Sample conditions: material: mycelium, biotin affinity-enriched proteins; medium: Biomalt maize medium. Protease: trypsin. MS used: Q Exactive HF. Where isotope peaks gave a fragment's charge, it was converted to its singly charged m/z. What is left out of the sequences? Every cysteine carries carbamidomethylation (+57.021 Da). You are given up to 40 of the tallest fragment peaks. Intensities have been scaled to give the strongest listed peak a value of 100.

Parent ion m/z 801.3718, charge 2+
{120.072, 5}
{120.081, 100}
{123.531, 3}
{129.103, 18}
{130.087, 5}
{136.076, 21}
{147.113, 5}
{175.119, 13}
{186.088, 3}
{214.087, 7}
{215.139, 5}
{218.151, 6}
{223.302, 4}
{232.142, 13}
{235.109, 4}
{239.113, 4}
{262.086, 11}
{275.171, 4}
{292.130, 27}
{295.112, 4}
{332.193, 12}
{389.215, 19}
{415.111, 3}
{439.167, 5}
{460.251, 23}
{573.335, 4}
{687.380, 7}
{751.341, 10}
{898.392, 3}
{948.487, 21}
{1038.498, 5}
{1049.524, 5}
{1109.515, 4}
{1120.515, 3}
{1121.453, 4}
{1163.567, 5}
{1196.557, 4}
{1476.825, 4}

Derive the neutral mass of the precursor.
Computed: 1600.729 Da. Method: (m/z − 1.00728) × 2.

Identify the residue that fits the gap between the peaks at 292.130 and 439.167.
The gap is 147.037, which matches methionine (M) with oxidation, residue mass 147.035.

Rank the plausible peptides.
1. SGFM(ox)NTFNNLAGGGAK (prob. 0.99)

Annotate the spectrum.
m/z 120.081: Imm-F
m/z 129.103: y1-18
m/z 130.087: y1-17
m/z 147.113: y1
m/z 186.088: internal AGG
m/z 218.151: y2
m/z 262.086: internal M(ox)N
m/z 275.171: y3
m/z 292.130: b3
m/z 295.112: internal FM(ox)
m/z 332.193: y4
m/z 389.215: y5
m/z 439.167: b4
m/z 460.251: y6
m/z 573.335: y7
m/z 687.380: y8
m/z 948.487: y10
m/z 1163.567: y12

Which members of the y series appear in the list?
y1, y2, y3, y4, y5, y6, y7, y8, y10 and y12.